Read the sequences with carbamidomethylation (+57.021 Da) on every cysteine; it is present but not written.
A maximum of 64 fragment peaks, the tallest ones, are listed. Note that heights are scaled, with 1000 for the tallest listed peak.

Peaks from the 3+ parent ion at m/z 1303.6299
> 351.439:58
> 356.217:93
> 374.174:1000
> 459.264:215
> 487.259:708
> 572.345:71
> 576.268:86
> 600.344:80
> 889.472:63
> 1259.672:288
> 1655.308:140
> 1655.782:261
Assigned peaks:
889.472: y9
1259.672: y12
374.174: b3
487.259: b4
600.344: b5
459.264: a4
572.345: a5
356.217: int(IEI)
576.268: int(PSYVE)
ID: MIEILPSYVEGAWWTPSSDAEATDVRDASTGEVVAR (about even, 60%)
Measured neutral mass: 3907.868 Da

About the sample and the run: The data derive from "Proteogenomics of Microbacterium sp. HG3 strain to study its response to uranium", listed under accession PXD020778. The biological material was derived from Microbacterium sp. Recorded for this sample: strain: HG3. Enzymatic digestion was performed using trypsin. Which instrument? Q Exactive HF.